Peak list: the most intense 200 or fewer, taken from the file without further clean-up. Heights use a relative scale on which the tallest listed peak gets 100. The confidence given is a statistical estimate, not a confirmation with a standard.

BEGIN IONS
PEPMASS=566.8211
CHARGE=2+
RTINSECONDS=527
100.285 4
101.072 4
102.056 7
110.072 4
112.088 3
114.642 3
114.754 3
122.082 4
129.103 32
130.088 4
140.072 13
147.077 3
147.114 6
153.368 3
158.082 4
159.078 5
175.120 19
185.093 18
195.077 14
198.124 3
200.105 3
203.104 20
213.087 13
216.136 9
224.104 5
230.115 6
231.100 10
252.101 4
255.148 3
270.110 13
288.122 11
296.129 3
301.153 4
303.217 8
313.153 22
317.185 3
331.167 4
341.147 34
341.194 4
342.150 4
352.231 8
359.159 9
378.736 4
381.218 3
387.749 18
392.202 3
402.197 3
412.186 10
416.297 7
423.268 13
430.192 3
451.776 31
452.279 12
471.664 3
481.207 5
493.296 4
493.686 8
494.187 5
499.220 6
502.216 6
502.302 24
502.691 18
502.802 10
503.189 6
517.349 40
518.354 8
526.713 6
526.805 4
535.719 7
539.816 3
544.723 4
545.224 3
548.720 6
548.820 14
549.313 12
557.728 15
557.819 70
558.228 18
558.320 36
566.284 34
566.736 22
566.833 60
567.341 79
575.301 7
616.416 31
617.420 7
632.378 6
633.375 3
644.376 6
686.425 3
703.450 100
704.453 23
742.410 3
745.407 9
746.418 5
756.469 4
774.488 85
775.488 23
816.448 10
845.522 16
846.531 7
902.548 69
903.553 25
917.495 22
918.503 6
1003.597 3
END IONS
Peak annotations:
  102.06 a1
  112.09 imm. R-17
  159.08 internal TG
  175.12 y1
  200.11 internal GAA
  203.10 a2
  213.09 b2-18
  230.12 internal TGA
  231.10 b2
  270.11 b3-18
  288.12 b3
  301.15 internal TGAA
  303.22 y2
  331.17 a4
  341.15 b4-18
  342.15 b4-18 iso1
  352.23 y6^2
  359.16 b4
  387.75 y7^2
  412.19 b5-18
  416.30 y3
  423.27 y8^2
  430.19 b5
  451.78 y9^2
  452.28 y9^2 iso1
  493.30 y10-18^2
  499.22 b6-18
  502.30 y10^2
  502.80 y10^2 iso1
  517.35 y4
  518.35 y4 iso1
  557.82 precursor-18^2
  558.32 precursor-18^2 iso1
  616.42 y5
  617.42 y5 iso1
  686.43 y6-17
  703.45 y6
  704.45 y6 iso1
  756.47 y7-18
  774.49 y7
  775.49 y7 iso1
  845.52 y8
  846.53 y8 iso1
  902.55 y9
  903.55 y9 iso1
  1003.60 y10
Interpretation: ETGAASVTLKR
How sure: high
Elemental formula: C47H85N15O17
Theoretical neutral mass: 1131.6248 Da
Precursor mass error: +2.5 ppm
Matched intensity: 59%
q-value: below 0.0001
Protein: Uncharacterized protein (DEACI_1926, A0A8S0WFQ9)
Protein positions: 37-47
Stretches of unproven order: none
Probable second peptide in the scan: SKTAGIAMTPR (2+, m/z 566.81): b2 216.14, b3 317.19, y5 575.30, y7 745.41, y8 816.45, y9 917.50

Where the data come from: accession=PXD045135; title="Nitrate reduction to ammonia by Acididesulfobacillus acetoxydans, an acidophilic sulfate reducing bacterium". Taxon: Acididesulfobacillus acetoxydans. Sample conditions: strain: DSM 29876; material: cells; medium: anoxic basal medium with glycerol and yeast extract; time: mid-exponential phase; treatment: nitrate as electron acceptor (20 mM nitrate). The protease here was trypsin. The instrument in this experiment was Orbitrap Exploris 480; ions were fragmented by HCD.